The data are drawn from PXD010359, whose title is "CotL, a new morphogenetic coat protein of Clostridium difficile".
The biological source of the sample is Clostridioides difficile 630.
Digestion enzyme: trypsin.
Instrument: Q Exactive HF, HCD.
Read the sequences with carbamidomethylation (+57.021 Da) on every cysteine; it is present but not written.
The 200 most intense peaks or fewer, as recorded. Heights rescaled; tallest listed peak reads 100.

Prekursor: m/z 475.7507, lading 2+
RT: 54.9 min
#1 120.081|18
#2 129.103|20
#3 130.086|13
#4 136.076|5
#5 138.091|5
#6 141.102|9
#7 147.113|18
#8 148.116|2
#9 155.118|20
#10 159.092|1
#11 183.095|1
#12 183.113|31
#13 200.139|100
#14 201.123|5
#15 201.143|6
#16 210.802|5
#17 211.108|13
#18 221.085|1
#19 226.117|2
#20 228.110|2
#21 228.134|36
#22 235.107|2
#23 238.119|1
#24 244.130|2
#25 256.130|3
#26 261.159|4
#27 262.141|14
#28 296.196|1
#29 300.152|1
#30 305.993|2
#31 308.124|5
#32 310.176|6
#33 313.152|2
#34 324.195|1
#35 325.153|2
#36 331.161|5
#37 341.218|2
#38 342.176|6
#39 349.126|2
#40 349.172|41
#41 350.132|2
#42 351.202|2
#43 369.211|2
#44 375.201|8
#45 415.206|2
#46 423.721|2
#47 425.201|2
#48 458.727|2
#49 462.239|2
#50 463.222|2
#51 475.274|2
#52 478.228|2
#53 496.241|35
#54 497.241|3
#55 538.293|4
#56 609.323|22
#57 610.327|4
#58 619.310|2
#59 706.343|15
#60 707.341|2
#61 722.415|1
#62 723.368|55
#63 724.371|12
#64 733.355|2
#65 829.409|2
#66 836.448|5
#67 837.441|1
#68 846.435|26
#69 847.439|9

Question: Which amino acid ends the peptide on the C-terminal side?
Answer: Lysine (K).

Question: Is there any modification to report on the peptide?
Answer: Negative.

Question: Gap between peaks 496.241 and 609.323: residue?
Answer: They sit 113.082 apart, and that matches leucine or isoleucine (L/I) (residue mass 113.084).

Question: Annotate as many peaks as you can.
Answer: immonium F 120.081, y1-H2O 129.103, y1-NH3 130.086, y1 147.113, y1 M+1 148.116, a2 200.139, a2 M+1 201.143, b2-NH3 211.108, b2 228.134, internal-FS 235.107, y2-H2O 244.130, internal-LF 261.159, y2 262.141, b3-NH3 325.153, y3-H2O 331.161, internal-LNL 341.218, b3 342.176, y3 349.172, internal-NLF 375.201, internal-LFSD 463.222, y4-H2O 478.228, y4 496.241, y4 M+1 497.241, y5 609.323, y5 M+1 610.327, y6-NH3 706.343, y6-NH3 M+1 707.341, y6 723.368, y6 M+1 724.371, y7 836.448

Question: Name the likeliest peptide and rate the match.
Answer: NLNLFSDK (99%)

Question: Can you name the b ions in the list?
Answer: b2 and b3.